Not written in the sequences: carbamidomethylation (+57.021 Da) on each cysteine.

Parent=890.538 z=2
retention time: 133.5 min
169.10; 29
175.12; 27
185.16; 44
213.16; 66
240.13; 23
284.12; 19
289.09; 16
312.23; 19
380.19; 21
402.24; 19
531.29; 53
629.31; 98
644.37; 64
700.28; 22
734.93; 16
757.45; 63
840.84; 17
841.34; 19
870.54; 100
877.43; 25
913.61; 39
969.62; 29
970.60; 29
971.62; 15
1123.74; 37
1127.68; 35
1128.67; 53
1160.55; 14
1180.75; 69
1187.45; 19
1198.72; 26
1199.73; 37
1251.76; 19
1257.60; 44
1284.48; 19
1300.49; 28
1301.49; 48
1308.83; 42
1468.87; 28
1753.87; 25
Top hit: VLVCGAGPIGIVTLLVAK
Estimated confidence: fairly high
Monoisotopic mass: 1779.0692 Da; Backbone bonds with an ion: 6 of 17; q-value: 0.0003; From protein: Sorbitol dehydrogenase (Sord, G3H0S4); Protein positions: 176-193; Precursor neutral mass: 1779.061 Da
Labelled peaks:
169.10; 29 [n/a]
175.12; 27 [n/a]
185.16; 44 [a2+]
213.16; 66 [b2+]
240.13; 23 [n/a]
284.12; 19 [n/a]
289.09; 16 [CGA internal]
312.23; 19 [b3+]
380.19; 21 [n/a]
402.24; 19 [n/a]
531.29; 53 [n/a]
629.31; 98 [n/a]
644.37; 64 [n/a]
700.28; 22 [n/a]
734.93; 16 [y15++]
757.45; 63 [n/a]
840.84; 17 [n/a]
841.34; 19 [n/a]
870.54; 100 [n/a]
877.43; 25 [n/a]
913.61; 39 [y9+]
969.62; 29 [n/a]
970.60; 29 [n/a]
971.62; 15 [n/a]
1123.74; 37 [y11+]
1127.68; 35 [n/a]
1128.67; 53 [n/a]
1160.55; 14 [n/a]
1180.75; 69 [y12+]
1187.45; 19 [n/a]
1198.72; 26 [n/a]
1199.73; 37 [n/a]
1251.76; 19 [n/a]
1257.60; 44 [n/a]
1284.48; 19 [n/a]
1300.49; 28 [n/a]
1301.49; 48 [n/a]
1308.83; 42 [y14+]
1468.87; 28 [y15+]
1753.87; 25 [n/a]

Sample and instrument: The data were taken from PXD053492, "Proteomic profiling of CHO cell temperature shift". The biological material was derived from Cricetulus griseus. The enzyme used for digestion was trypsin. Instrument: Orbitrap Eclipse; fragmentation: HCD.